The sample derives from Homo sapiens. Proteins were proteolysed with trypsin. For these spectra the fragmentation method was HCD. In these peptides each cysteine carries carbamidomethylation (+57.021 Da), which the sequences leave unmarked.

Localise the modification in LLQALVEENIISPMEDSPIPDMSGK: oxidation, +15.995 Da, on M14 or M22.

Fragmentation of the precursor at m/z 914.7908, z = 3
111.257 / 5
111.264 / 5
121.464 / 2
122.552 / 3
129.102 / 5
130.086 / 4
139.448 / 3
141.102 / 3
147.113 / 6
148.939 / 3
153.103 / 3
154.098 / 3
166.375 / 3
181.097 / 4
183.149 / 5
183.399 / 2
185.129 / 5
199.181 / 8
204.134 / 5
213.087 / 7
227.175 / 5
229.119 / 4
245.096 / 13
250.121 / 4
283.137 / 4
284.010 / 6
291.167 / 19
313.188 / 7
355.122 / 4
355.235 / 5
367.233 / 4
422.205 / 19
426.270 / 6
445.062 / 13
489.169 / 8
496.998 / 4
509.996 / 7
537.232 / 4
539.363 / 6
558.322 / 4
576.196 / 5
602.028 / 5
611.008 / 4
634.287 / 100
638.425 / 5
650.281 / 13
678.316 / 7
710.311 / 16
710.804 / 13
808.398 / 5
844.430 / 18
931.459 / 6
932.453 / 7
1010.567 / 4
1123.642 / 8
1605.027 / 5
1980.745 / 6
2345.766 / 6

Position of the modification: M14. Written out: LLQALVEENIISPM[+15.9949]EDSPIPDMSGK. There is a fit between y6 at 634.287, y8 at 844.430 and y9 at 931.459 and M14, and none between y6 at 634.287, y8 at 844.430 and y9 at 931.459 and M22.

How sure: 0.99
Fragment annotation:
y1: 147.11
y2: 204.13
y3: 291.17
y4: 422.21
y5: 537.23
y6: 634.29
y8: 844.43
y9: 931.46
y13^2+: 710.31
b2: 227.18
b3: 355.24
b4: 426.27
b5: 539.36
b6: 638.43
b9: 1010.57
b10: 1123.64
y1-18: 129.10
y1-17: 130.09
y13-64^2+: 678.32
a2: 199.18
internal AL: 185.13
internal PD: 213.09
internal VE: 229.12
internal PM[+15.9949]: 245.10
internal LQA: 313.19
internal PM[+15.9949]ED: 489.17
internal PM[+15.9949]EDS: 576.20